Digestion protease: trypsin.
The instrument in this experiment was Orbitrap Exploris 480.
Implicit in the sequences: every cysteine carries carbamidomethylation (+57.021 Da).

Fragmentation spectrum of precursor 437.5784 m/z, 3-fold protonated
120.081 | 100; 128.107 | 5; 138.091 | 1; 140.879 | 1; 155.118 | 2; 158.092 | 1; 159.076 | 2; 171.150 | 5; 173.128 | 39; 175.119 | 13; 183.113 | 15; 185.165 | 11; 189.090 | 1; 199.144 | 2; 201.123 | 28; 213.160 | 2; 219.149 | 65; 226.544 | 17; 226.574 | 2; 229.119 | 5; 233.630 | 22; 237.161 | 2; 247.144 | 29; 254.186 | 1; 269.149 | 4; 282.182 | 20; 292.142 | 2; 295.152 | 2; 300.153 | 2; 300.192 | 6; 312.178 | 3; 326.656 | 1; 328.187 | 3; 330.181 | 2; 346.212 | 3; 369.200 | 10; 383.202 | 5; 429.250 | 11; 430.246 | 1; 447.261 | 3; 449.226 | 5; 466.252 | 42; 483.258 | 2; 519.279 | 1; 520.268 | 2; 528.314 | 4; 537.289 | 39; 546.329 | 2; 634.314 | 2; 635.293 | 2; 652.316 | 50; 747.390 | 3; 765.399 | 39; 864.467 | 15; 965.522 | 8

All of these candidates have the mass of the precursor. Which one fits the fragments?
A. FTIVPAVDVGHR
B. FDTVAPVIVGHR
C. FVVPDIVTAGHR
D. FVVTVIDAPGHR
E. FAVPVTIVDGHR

Which one? D, FVVTVIDAPGHR. Per candidate, the matched b and y ions number 3 for A, 3 for B, 7 for C, 17 for D and 3 for E.

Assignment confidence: near certain
Ion assignments: y1 = 175.119 | y2 = 312.178 | y3 = 369.200 | y4 = 466.252 | y4 2+ = 233.630 | y5 = 537.289 | y5 2+ = 269.149 | y6 = 652.316 | y7 = 765.399 | y7 2+ = 383.202 | y8 = 864.467 | y9 = 965.522 | y9 2+ = 483.258 | b2 = 247.144 | b3 = 346.212 | b4 = 447.261 | b5 = 546.329 | y1-NH3 = 158.092 | y2-NH3 = 295.152 | y4-NH3 = 449.226 | y5-NH3 = 520.268 | y6-NH3 = 635.293 | y7-H2O = 747.390 | b4-H2O = 429.250 | b5-H2O = 528.314 | a2 = 219.149 | int VV-CO = 171.150 | int VT-CO = 173.128 | int VT-H2O = 183.113 | int VI-CO = 185.165 | int VV = 199.144 | int VT = 201.123 | int VI = 213.160 | int ID = 229.119 | int VVT-H2O = 282.182 | int PGH = 292.142 | int IDA = 300.153 | int VVT = 300.192 | int VID = 328.187 | imm. F = 120.081